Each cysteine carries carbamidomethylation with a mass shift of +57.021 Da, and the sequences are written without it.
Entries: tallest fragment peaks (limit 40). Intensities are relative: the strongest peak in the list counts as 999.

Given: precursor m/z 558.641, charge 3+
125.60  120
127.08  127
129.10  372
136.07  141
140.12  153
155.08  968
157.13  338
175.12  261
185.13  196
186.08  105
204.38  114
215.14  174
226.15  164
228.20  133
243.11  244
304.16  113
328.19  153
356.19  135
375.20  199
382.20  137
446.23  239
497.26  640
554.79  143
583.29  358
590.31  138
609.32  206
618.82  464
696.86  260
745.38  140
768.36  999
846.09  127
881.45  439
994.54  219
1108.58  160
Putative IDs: {"IAPGVGANLLGQHAAER": "99%"}
Mods: none
Elemental formula: C72H120N24O22
Monoisotopic mass: 1672.9009 Da
Bonds covered: 13 of 16
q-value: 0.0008
Order not fixed by the main ion series: I1-A2, G4-V5, G11-Q12
Labelled peaks:
768.36 y7
155.08 PG internal
497.26 y15 3+
618.82 y12 2+
881.45 y8
583.29 y5
157.13 a2
175.12 y1
696.86 y14 2+
243.11 GAN internal
446.23 y4
994.54 y9
375.20 y3
185.13 b2
1108.58 y10
554.79 y10 2+
745.38 y15 2+
590.31 y11 2+
382.20 PGVGA internal
356.19 GANL internal
127.08 PG-CO internal
304.16 y2
186.08 AN internal

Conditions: The digesting enzyme was trypsin. MS instrument: Orbitrap Exploris 480 | fragmentation: HCD.